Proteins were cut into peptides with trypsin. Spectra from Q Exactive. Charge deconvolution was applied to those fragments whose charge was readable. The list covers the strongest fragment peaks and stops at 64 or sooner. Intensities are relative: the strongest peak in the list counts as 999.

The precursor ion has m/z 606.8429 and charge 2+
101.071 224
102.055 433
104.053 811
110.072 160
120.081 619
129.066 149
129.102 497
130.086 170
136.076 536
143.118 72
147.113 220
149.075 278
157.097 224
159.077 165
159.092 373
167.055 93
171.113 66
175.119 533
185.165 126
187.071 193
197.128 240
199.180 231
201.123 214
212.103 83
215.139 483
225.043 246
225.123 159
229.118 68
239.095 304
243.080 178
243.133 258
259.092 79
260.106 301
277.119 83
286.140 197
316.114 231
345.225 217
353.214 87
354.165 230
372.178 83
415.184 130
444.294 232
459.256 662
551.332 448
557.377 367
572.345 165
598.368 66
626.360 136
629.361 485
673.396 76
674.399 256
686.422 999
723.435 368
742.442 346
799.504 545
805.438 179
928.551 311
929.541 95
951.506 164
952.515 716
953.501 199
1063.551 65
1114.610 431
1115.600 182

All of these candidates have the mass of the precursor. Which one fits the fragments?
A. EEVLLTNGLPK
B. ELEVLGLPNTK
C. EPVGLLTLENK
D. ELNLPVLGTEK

Candidate B. b and y ions matched: 4 for A, 7 for B, 1 for C and 2 for D.

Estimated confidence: near certain
Fragment matches: y4 at 459.26; y1-H2O at 129.10; y6 at 629.36; a2 at 215.14; a1 at 102.06; y7 at 742.44; b2 at 243.13; b3-H2O at 354.17; y1 at 147.11; y1-NH3 at 130.09; y5 at 572.35; b2-H2O at 225.12; b3 at 372.18